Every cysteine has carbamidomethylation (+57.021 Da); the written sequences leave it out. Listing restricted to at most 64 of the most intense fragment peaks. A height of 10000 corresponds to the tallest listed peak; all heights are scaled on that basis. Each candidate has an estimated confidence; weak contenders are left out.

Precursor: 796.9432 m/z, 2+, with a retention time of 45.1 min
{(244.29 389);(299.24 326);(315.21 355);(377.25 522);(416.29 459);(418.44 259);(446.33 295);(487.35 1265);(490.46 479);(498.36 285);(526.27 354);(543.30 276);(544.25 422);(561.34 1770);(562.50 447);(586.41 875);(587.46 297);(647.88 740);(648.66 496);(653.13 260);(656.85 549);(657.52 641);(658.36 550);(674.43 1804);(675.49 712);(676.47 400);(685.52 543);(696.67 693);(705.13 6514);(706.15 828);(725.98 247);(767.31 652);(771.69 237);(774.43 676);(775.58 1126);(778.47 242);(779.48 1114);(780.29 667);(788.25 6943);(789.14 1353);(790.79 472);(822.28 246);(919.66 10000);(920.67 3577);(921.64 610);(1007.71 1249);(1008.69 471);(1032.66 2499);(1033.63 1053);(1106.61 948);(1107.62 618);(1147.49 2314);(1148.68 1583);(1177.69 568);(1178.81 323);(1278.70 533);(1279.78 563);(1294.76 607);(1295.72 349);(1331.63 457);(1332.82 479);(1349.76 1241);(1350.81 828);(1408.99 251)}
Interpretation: AINFDLPHVVATAPK
How sure: 0.99
Could also be: none found
Modifications: none; Precursor neutral mass: 1591.872 Da; Cleavage: one end was not made by the enzyme
Interpreted peaks:
{(244.29 389) = y2;(299.24 326) = b3;(315.21 355) = y3;(377.25 522) = ?;(416.29 459) = y4;(418.44 259) = a4;(446.33 295) = b4;(487.35 1265) = y5;(490.46 479) = ?;(498.36 285) = ?;(526.27 354) = ?;(543.30 276) = b5-H2O;(544.25 422) = b5-NH3;(561.34 1770) = b5;(562.50 447) = b5 isotope;(586.41 875) = y6;(587.46 297) = y6 isotope;(647.88 740) = y12++;(648.66 496) = ?;(653.13 260) = ?;(656.85 549) = ?;(657.52 641) = b6-NH3;(658.36 550) = ?;(674.43 1804) = b6;(675.49 712) = b6 isotope;(676.47 400) = ?;(685.52 543) = y7;(696.67 693) = ?;(705.13 6514) = y13++;(706.15 828) = ?;(725.98 247) = ?;(767.31 652) = ?;(771.69 237) = ?;(774.43 676) = ?;(775.58 1126) = ?;(778.47 242) = ?;(779.48 1114) = ?;(780.29 667) = ?;(788.25 6943) = precursor-H2O++;(789.14 1353) = ?;(790.79 472) = ?;(822.28 246) = ?;(919.66 10000) = y9;(920.67 3577) = y9 isotope;(921.64 610) = ?;(1007.71 1249) = b9;(1008.69 471) = b9 isotope;(1032.66 2499) = y10;(1033.63 1053) = y10 isotope;(1106.61 948) = b10;(1107.62 618) = b10 isotope;(1147.49 2314) = ?;(1148.68 1583) = ?;(1177.69 568) = b11;(1178.81 323) = b11 isotope;(1278.70 533) = b12;(1279.78 563) = ?;(1294.76 607) = y12;(1295.72 349) = y12 isotope;(1331.63 457) = ?;(1332.82 479) = b13-NH3;(1349.76 1241) = b13;(1350.81 828) = b13 isotope;(1408.99 251) = ?}

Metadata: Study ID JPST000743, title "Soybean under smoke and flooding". Recorded for this sample: organism: Glycine max. Digestion: trypsin. For these measurements the instrument was LTQ Orbitrap. Fragment tolerance: 0.5 m/z.